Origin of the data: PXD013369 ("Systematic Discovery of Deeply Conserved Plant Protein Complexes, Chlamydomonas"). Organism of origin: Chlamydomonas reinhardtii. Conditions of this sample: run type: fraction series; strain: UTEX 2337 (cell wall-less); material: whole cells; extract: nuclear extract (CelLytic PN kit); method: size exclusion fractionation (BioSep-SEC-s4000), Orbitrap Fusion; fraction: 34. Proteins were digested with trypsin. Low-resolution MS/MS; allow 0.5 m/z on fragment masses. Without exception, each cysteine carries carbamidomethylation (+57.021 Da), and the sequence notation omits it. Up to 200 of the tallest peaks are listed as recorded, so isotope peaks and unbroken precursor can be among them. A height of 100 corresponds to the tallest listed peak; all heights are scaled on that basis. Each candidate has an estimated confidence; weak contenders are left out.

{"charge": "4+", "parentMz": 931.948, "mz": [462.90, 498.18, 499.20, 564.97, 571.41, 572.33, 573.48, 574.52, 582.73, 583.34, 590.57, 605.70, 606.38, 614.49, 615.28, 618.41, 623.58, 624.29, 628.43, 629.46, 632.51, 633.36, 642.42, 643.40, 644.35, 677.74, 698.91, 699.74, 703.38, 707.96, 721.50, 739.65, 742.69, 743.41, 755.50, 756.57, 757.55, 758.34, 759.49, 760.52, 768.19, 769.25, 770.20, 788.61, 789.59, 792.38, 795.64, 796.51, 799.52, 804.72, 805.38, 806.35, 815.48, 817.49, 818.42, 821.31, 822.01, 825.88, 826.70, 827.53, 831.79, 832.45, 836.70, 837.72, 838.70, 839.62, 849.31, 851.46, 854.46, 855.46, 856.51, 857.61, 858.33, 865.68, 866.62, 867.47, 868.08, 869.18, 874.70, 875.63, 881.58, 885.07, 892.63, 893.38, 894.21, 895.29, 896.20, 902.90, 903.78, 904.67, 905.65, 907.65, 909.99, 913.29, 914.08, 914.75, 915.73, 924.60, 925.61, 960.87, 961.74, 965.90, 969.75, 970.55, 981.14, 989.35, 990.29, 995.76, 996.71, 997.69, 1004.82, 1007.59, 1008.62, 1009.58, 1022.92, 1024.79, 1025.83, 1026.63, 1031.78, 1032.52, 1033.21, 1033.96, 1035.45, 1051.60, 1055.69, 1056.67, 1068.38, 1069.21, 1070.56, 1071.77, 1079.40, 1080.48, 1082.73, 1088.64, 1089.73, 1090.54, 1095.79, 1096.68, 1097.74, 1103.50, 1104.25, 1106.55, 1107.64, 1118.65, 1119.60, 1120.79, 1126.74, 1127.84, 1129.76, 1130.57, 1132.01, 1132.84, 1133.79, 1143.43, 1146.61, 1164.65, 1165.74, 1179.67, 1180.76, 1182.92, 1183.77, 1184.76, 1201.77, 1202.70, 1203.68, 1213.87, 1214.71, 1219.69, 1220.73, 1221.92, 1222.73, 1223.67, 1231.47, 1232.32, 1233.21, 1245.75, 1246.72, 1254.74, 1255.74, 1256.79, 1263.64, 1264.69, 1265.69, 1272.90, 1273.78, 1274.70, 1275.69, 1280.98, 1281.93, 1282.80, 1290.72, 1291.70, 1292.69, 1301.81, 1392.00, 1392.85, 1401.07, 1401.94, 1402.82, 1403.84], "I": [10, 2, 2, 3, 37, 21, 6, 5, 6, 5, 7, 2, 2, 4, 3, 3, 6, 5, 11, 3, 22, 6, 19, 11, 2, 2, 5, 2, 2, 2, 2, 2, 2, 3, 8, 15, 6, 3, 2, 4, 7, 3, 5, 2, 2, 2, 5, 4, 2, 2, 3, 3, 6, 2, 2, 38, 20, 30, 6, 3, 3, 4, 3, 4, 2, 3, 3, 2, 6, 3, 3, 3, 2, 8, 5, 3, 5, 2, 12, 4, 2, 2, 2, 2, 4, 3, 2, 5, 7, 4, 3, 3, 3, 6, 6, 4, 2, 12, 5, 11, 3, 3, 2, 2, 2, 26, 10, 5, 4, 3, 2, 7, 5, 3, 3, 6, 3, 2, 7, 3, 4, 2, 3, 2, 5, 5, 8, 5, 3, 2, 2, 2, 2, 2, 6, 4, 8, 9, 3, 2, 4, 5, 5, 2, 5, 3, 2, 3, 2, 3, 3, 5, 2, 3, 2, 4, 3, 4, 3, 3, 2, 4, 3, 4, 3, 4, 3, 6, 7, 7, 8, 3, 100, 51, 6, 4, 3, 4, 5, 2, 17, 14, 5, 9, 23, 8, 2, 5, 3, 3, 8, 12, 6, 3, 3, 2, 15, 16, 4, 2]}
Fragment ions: -
Candidates, best first: unidentified
Precursor neutral mass: 3723.763 Da